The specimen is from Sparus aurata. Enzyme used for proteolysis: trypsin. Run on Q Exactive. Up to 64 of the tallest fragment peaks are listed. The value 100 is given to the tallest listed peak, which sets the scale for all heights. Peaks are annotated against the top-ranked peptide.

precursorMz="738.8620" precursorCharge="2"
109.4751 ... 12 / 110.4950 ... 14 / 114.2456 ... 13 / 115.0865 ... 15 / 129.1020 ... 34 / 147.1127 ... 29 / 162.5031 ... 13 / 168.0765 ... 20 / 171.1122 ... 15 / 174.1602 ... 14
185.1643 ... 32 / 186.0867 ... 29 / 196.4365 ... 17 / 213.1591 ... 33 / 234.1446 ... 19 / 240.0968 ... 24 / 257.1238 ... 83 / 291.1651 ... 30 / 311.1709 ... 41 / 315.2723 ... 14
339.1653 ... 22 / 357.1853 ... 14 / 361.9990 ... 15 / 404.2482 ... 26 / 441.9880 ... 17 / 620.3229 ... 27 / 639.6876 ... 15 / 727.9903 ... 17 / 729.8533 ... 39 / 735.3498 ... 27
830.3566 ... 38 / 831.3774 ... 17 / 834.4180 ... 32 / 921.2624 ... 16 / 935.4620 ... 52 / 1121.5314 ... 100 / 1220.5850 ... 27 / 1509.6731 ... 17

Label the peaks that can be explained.
147.1127 y1 +K; 234.1446 y2 +S; 291.1651 y3 +G; 404.2482 y4 +L; 620.3229 y6 +SE; 735.3498 y7 +D; 834.4180 y8 +V; 935.4620 y9 +T; 1121.5314 y11 +GE; 1220.5850 y12 +V; 186.0867 b2 +QG; 257.1238 b3 +A; 129.1020 y1-H2O; 168.0765 b2-H2O; 240.0968 b3-NH3; 339.1653 b4-NH3; 729.8533 precursor-H2O 2+; 171.1122 int(AV)

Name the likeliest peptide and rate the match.
QGAVGETVDSELGSK
Certainty: very strong, 99%

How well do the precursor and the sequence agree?
A theoretical m/z of 738.8625 puts the error at -0.6 ppm.

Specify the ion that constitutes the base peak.
m/z 1121.5314 is y11: the last 11 residues (GETVDSELGSK), charge 1+.

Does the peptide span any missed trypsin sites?
None were missed.